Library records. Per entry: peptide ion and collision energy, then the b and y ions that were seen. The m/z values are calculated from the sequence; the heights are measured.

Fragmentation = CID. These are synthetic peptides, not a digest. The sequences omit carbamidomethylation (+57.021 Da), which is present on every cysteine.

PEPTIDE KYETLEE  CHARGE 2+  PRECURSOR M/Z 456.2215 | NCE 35
764.383|10000 = b6
635.340|4299 = b5
421.208|2600 = b3
148.060|2500 = y1
491.235|1801 = y4
277.103|1600 = y2
382.695|1000 = b6^2
390.187|700 = y3
522.256|500 = b4
292.166|300 = b2
620.277|300 = y5
318.174|100 = b5^2

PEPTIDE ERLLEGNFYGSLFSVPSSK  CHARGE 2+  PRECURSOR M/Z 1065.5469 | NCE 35
1712.864|10000 = b15
418.230|5601 = y4
1001.026|2900 = y18^2
1489.732|1500 = y14
1526.764|1500 = b13
641.362|1400 = b5
1379.695|1400 = b12
1122.558|1100 = b9
751.398|1000 = y7
1008.536|1000 = y10
604.330|900 = y6
959.495|900 = b8
1613.796|800 = b14
517.298|500 = y5
992.494|500 = b18^2
1171.599|500 = y11
1266.611|500 = b11
864.483|400 = y8
1179.579|400 = b10
512.319|300 = b4
812.426|300 = b7
951.515|300 = y9
809.891|200 = y15^2
1318.668|200 = y12
1618.775|200 = y15
1896.949|200 = b17
399.235|100 = b3
698.383|100 = b6
948.978|100 = b17^2

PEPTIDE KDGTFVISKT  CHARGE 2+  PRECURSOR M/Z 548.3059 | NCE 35
761.419|10000 = b7
848.451|6802 = b8
967.509|5498 = y9
648.335|3201 = b6
852.483|2600 = y8
335.193|1899 = y3
976.546|1899 = b9
448.277|1600 = y4
488.777|900 = b9^2
694.413|900 = y6
244.129|700 = b2
248.160|700 = y2
402.198|300 = b4
484.258|200 = y9^2
795.461|200 = y7
301.151|100 = b3
424.729|100 = b8^2

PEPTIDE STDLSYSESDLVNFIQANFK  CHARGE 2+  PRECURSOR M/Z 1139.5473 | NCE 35
981.515|10000 = y8
1080.584|3401 = y9
607.320|3301 = y5
1395.727|3000 = y12
720.404|2300 = y6
1297.579|2300 = b12
1611.801|2300 = y14
867.472|2200 = y7
1193.668|1700 = y10
479.261|1600 = y4
1308.695|1500 = y11
1524.769|1200 = y13
1671.775|1200 = b15
1198.511|1000 = b11
1558.691|900 = b14
1085.427|800 = b10
408.224|700 = y3
1411.622|700 = b13
1799.833|700 = b16
1774.865|600 = y15
1870.870|500 = b17
883.368|400 = b8
1861.897|400 = y16
667.293|300 = b6
970.400|300 = b9
1984.913|300 = b18
504.230|200 = b5
754.325|200 = b7
1045.507|200 = y18^2
887.936|100 = y15^2
987.994|100 = y17^2

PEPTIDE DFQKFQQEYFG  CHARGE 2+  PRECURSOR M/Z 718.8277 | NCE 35
681.312|10000 = b10^2
607.777|4600 = b9^2
1214.548|3601 = b9
794.383|2200 = b6
643.272|2000 = y5
666.325|1600 = b5
922.442|1600 = b7
1051.484|1400 = b8
223.108|1200 = y2
519.256|1100 = b4
515.214|900 = y4
587.780|800 = y9^2
386.171|700 = y3
391.161|700 = b3
918.399|700 = y7
771.331|600 = y6
526.246|500 = b8^2
1046.494|500 = y8
263.103|200 = b2
661.314|200 = y10^2
1174.553|100 = y9

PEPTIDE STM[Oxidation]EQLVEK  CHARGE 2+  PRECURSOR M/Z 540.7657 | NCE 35
446.726|10000 = y7^2
892.444|2700 = y7
745.409|2600 = y6
276.155|2400 = y2
488.308|2300 = y4
375.224|2200 = y3
497.250|1899 = y8^2
805.376|1899 = b7
934.419|1200 = b8
465.165|1100 = b4
616.366|1100 = y5
706.308|1000 = b6
189.087|700 = b2
593.224|600 = b5
336.122|400 = b3
373.208|200 = y6^2